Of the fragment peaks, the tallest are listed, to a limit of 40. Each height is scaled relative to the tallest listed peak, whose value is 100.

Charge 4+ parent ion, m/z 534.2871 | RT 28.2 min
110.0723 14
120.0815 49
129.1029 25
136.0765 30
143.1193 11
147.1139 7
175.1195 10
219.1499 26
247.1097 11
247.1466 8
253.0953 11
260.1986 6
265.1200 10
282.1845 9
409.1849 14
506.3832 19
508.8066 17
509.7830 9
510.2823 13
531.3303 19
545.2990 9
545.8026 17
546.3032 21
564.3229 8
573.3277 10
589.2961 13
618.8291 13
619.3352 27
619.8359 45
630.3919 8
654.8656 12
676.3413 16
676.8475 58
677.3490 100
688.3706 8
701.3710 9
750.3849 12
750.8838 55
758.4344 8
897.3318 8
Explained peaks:
  110.0723 H immonium
  120.0815 F immonium
  175.1195 y1
  253.0953 b2
  409.1849 b4
  531.3303 y5
  630.3919 y6
  701.3710 y13²⁺
Candidates, best first:
#1 DHGVPVKGPFAFDHVSIGVR	probable
Modifications: none
Molecular formula: C98H148N28O26
Calculated monoisotopic mass: 2133.1120 Da
Matched intensity: 17%
Cleavages seen: 6 of 19
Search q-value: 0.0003

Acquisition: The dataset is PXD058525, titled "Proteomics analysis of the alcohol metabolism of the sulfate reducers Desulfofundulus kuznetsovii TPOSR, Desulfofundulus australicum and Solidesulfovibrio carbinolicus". The sample: material: cells; genotype: wild type; treatment: electron donor: methanol; dose: 20 mM; medium: sulfate basal medium with cobalt and vitamin B12; time: mid-exponential phase. Digestion was done with trypsin. MS instrument: Orbitrap Exploris 480 | fragmentation: HCD.